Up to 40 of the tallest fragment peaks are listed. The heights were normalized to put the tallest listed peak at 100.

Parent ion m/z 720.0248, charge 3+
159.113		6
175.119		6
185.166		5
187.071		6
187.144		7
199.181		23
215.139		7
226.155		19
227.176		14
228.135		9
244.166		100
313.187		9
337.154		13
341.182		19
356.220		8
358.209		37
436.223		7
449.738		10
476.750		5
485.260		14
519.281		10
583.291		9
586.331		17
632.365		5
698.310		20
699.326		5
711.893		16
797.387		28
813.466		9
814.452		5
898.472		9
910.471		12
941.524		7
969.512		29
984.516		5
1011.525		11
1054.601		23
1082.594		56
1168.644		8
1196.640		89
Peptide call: IIEYIGEEEATLVDFVCSK (prob. 0.99)
Formula: C97H152N20O33S
Bonds covered: 11 of 18
Observed mass: 2157.053 Da
Residues the ladder does not order: G6-A10, C17-K19
Peak labels:
159.113		6 [?]
175.119		6 [?]
185.166		5 [?]
187.071		6 [?]
187.144		7 [?]
199.181		23 [a2]
215.139		7 [?]
226.155		19 [?]
227.176		14 [b2]
228.135		9 [?]
244.166		100 [?]
313.187		9 [?]
337.154		13 [y3]
341.182		19 [?]
356.220		8 [b3]
358.209		37 [?]
436.223		7 [y4]
449.738		10 [?]
476.750		5 [?]
485.260		14 [?]
519.281		10 [b4]
583.291		9 [y5]
586.331		17 [?]
632.365		5 [b5]
698.310		20 [y6]
699.326		5 [?]
711.893		16 [?]
797.387		28 [y7]
813.466		9 [?]
814.452		5 [?]
898.472		9 [?]
910.471		12 [y8]
941.524		7 [?]
969.512		29 [?]
984.516		5 [?]
1011.525		11 [y9]
1054.601		23 [?]
1082.594		56 [?]
1168.644		8 [?]
1196.640		89 [?]

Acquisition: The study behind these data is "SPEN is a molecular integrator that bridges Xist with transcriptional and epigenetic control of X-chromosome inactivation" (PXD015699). Sample source (organism): Mus musculus. Recorded for this sample: material: nuclear extract; extract: GFP-trap immunoprecipitate. Protease: trypsin. Data were collected with HCD fragmentation on Q Exactive HF-X.